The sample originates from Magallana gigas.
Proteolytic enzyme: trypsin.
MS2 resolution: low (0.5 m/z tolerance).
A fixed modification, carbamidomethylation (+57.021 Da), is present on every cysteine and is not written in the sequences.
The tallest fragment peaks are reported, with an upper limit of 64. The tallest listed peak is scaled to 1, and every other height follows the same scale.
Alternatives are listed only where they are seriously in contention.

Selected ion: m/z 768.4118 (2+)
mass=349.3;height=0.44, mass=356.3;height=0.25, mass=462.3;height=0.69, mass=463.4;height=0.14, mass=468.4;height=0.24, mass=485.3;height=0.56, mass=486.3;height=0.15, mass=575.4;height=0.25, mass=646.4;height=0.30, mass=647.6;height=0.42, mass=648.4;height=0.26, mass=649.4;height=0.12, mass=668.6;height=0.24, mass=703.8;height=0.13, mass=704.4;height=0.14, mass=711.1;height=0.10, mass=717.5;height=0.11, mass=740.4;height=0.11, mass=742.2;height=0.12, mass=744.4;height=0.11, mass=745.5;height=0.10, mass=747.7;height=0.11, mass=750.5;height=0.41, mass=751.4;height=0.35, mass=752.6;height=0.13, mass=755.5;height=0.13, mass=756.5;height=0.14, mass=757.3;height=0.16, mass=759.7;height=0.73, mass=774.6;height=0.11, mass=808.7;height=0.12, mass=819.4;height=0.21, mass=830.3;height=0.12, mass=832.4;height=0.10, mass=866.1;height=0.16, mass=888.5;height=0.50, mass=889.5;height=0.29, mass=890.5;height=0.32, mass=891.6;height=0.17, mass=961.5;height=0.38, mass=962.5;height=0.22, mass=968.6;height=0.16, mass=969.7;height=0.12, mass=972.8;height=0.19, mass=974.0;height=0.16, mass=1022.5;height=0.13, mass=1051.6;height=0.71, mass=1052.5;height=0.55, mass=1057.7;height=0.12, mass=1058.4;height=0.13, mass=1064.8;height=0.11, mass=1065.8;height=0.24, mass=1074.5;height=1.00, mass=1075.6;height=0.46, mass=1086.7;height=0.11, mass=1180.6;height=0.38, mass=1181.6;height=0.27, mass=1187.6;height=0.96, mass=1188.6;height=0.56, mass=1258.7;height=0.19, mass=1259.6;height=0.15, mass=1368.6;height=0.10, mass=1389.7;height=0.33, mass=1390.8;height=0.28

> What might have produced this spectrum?
(ac)-SILEYNGAAIIAMK
P(correct): 99%

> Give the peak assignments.
349.3 = y3, 462.3 = y4, 575.4 = y5, 646.4 = y6, 717.5 = y7, 774.6 = y8, 888.5 = y9, 1051.6 = y10, 1180.6 = y11, 647.6 = y12++, 356.3 = b3, 485.3 = b4, 819.4 = b7, 890.5 = b8, 961.5 = b9, 1074.5 = b10, 1187.6 = b11, 1258.7 = b12, 1389.7 = b13, 756.5 = y8-H2O, 744.4 = b6-H2O, 759.7 = p-H2O++, 463.4 = y4 13C, 486.3 = b4 13C, 889.5 = y9 13C, 891.6 = b8 13C, 962.5 = b9 13C, 1052.5 = y10 13C, 1075.6 = b10 13C, 1181.6 = y11 13C, 1188.6 = b11 13C, 1259.6 = b12 13C, 1390.8 = b13 13C

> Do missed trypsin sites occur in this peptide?
Zero missed sites.

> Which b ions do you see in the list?
b3, b4, b7, b8, b9, b10, b11, b12 and b13.